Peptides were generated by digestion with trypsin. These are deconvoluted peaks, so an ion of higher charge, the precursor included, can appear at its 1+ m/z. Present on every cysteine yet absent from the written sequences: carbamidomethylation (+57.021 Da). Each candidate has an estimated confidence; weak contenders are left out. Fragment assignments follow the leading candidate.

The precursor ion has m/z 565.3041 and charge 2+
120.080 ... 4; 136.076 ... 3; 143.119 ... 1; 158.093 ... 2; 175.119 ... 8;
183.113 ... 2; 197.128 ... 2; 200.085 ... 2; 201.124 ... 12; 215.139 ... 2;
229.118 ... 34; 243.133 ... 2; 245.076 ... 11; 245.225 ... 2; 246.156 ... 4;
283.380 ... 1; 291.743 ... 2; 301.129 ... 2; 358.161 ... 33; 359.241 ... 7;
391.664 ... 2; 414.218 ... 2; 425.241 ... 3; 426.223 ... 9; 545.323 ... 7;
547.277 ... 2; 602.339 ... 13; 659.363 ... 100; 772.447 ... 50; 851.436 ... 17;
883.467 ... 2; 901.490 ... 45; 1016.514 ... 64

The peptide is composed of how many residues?
It contains 10 residues.

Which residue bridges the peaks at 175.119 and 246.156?
They sit 71.037 apart, and that matches alanine (A) (residue mass 71.037).

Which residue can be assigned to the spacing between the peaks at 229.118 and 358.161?
A difference of 129.043 is observed; it matches glutamate (E), residue mass 129.043.

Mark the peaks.
y(1): 175.119
y(2): 246.156
y(3): 359.241
y(4): 545.323
y(5): 602.339
y(6): 659.363
y(7): 772.447
y(8): 901.490
y(9): 1016.514
b(2): 229.118
b(3): 358.161
y(1)-NH3: 158.093
a(2): 201.124
int(EL-CO): 215.139
int(EL): 243.133
int(N(deam)E): 245.076
int(GGW): 301.129

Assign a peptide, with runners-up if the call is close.
IN(deam)ELGGWLAR
How sure: firm, 99%
Alternative assignments: none

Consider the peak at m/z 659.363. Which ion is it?
m/z 659.363 is identified as y(6), representing the last 6 residues (GGWLAR), charge 1+.

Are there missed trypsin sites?
Count: 0.